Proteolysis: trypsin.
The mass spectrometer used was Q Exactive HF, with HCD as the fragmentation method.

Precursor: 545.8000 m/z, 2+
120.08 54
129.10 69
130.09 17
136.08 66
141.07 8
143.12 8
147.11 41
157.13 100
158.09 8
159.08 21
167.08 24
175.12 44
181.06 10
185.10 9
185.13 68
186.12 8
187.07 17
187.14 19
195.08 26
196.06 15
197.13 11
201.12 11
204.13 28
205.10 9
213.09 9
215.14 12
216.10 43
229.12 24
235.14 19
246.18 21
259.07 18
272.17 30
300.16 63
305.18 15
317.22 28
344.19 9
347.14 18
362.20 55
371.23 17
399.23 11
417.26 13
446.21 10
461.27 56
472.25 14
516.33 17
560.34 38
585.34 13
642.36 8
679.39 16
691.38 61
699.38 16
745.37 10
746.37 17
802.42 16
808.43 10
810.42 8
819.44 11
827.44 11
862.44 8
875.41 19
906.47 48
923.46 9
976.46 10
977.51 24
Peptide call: LASQMVVGTGK - 99%
Mods: none
Monoisotopic mass: 1089.5852 Da
Intensity explained: 48%
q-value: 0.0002
Precursor neutral mass: 1089.585 Da
Residues the ladder does not order: none
Peak assignments: {"y1": 147.11, "y2": 204.13, "y3": 305.18, "y4": 362.20, "y5": 461.27, "y6": 560.34, "y7": 691.38, "y8": 819.44, "y9": 906.47, "y10": 977.51, "b2": 185.13, "y1-H2O": 129.10, "y1-NH3": 130.09, "y2-H2O": 186.12, "y4-H2O": 344.19, "y8-NH3": 802.42, "a2": 157.13, "internal GTG": 216.10, "internal SQM": 347.14, "internal SQMV": 446.21}